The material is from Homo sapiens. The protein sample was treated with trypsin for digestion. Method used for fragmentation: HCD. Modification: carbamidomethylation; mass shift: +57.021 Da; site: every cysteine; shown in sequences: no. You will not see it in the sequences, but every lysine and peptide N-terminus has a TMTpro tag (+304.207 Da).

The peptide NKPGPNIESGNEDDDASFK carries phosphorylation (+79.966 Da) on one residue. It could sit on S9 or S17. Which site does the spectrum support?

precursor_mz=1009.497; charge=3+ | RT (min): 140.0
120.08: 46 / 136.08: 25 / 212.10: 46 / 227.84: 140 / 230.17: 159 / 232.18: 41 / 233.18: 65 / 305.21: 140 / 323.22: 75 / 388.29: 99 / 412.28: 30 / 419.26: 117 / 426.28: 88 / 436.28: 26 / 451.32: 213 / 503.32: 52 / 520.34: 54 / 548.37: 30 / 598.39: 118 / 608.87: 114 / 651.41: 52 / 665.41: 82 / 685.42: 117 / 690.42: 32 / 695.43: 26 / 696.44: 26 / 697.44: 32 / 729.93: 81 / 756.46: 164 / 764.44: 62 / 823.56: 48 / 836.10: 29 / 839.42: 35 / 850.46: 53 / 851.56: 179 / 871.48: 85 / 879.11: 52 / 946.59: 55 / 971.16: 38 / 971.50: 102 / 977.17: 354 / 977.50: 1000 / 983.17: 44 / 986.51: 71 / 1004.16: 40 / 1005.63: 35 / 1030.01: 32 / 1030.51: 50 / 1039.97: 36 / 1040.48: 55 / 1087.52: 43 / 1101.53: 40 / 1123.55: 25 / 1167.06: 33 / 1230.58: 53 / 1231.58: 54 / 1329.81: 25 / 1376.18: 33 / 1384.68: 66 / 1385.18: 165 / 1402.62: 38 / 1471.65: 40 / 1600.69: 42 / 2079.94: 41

It sits on S9: NKPGPNIES[+79.9663]GNEDDDASFK. y3 at 685.42, y4 at 756.46 and y5 at 871.48 will fit S9 but will not fit S17.

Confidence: 90%
What each peak is:
y1	451.32
y2	598.39
y3	685.42
y4	756.46
y5	871.48
y6	986.51
y7	1101.53
y8	1230.58
b1	419.26
b2	851.56
b2++	426.28
b4	1005.63
b4++	503.32
b6++	608.87
b7	1329.81
b7++	665.41
b8++	729.93
b9-H3PO4++	764.44
a2	823.56
imm F	120.08
intact tag	305.21
y8 iso1	1231.58